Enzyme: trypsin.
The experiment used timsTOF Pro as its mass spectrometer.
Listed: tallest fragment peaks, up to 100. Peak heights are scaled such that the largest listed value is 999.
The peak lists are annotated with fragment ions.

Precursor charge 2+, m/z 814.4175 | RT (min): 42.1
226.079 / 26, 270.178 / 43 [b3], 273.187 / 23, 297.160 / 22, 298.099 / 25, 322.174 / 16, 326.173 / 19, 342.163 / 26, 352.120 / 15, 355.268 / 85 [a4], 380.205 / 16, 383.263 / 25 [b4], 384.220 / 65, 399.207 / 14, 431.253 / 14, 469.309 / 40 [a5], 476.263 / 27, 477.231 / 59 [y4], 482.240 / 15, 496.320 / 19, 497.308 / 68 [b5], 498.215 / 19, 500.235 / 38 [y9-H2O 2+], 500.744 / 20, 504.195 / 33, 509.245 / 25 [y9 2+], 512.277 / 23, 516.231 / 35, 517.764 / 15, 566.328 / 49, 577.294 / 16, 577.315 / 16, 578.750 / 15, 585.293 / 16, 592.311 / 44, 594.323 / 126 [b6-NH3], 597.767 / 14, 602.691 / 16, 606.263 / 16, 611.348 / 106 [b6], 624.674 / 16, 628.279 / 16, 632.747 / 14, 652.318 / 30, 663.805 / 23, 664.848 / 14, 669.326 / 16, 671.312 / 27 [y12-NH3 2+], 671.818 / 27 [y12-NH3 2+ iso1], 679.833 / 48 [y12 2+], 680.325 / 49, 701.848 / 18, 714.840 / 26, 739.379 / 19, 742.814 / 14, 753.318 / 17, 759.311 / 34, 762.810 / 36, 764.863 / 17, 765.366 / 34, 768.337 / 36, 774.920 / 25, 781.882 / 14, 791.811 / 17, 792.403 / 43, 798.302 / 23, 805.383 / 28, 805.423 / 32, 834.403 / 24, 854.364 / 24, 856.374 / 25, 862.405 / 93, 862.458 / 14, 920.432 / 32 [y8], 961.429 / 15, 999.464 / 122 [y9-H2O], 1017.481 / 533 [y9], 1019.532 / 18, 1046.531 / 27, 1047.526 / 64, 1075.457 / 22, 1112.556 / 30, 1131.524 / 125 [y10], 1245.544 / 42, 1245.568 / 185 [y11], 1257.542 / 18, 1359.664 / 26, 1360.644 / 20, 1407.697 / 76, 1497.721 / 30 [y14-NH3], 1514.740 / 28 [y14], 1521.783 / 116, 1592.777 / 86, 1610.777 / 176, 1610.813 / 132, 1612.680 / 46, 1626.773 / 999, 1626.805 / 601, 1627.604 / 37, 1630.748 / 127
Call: LGVINNPSENLSNEK [almost certain, 99%]
Molecular formula: C68H114N20O26; Bond coverage: 7 of 14; Measured neutral mass: 1626.820 Da; Residues the ladder does not order: G2-V3, S8-L11, S12-K15
Probably co-isolated: EESAVIHGEMVGDVR, 2+, precursor 814.39. Ions: b5 516.231, y7 805.383, y8 862.405, y10 1112.556